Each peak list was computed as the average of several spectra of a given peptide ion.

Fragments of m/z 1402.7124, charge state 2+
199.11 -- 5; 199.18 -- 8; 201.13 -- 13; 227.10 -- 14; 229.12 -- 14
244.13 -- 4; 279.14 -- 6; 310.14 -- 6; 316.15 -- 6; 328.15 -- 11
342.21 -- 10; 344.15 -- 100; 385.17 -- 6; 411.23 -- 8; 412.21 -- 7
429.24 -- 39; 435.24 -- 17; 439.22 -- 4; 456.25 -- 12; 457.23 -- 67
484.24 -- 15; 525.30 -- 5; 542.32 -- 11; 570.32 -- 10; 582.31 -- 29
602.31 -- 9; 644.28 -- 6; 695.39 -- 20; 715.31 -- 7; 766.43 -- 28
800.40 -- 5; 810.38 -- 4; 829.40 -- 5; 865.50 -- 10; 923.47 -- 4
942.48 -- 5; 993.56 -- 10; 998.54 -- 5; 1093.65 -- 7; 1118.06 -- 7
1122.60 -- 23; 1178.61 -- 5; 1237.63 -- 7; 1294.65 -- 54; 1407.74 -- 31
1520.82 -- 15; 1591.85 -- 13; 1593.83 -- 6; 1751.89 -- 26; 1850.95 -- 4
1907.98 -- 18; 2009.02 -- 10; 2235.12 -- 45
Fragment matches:
279.14	y2 +PY
435.24	y3 +R
582.31	y4 +F
695.39	y5 +I
766.43	y6 +A
865.50	y7 +V
993.56	y8 +Q
1122.60	y9 +E
1237.63	y10 +D
1294.65	y11 +G
1407.74	y12 +L
1520.82	y13 +L
1591.85	y14 +A
1751.89	y15 +C[+57.0215]
1850.95	y16 +V
1907.98	y17 +G
2009.02	y18 +T
2235.12	y20 +PE
1118.06	y20^2
229.12	b2 +ID
344.15	b3 +D
457.23	b4 +I
570.32	b5 +L
439.22	b4-H2O
201.13	a2
316.15	a3
429.24	a4
542.32	a5
199.11	internal-PE-CO
227.10	internal-PE
310.14	internal-PET-H2O
328.15	internal-PET
342.21	internal-DIL
385.17	internal-PETG
484.24	internal-PETGV
644.28	internal-PETGVC[+57.0215]
Matches: {"IDDILPETGVC[+57.0215]ALLGDEQVAIFRPY": "confident, 99%"}
Modified residues: carbamidomethylation on C11; Elemental formula: C126H198N30O40S; Species: Escherichia coli; Residues whose order the peaks leave open: I1-D2, P6-E7, P24-Y25

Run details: Sample from Escherichia coli. Ion dissociation was performed by HCD.